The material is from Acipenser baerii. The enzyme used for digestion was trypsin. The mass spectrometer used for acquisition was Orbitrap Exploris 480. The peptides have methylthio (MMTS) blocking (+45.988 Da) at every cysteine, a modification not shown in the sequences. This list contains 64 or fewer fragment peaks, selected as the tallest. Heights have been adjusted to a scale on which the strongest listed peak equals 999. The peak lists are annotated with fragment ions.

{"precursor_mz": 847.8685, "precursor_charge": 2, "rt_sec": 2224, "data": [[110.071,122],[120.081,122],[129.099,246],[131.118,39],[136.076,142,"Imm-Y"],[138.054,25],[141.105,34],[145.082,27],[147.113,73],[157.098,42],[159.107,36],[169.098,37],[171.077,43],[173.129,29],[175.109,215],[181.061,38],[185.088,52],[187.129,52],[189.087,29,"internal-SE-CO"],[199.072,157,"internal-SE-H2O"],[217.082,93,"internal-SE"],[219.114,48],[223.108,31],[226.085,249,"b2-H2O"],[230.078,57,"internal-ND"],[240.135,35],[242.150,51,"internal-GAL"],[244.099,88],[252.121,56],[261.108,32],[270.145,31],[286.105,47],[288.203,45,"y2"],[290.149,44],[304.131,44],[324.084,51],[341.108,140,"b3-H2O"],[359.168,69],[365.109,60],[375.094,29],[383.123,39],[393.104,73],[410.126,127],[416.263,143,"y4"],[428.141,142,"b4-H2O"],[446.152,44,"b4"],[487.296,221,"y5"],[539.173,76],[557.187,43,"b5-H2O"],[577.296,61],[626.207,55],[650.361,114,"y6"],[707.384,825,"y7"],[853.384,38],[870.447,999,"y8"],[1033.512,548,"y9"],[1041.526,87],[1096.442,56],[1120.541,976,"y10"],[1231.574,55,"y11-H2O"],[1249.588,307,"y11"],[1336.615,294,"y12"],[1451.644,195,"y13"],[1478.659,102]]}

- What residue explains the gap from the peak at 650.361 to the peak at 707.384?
  Difference 57.023, in line with glycine (G) (residue mass 57.021).

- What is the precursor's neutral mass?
  In daltons, 1693.722, from (m/z − 1.00728) × 2.

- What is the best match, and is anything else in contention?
  ENDSESYYGYAGALR
Confidence: firm, 99%

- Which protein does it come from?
  Transferrin-like domain-containing protein (EOD39_7237, A0A662YXR3, Acipenser ruthenus), residues 548 to 562; number of other genes with the same peptide: 1.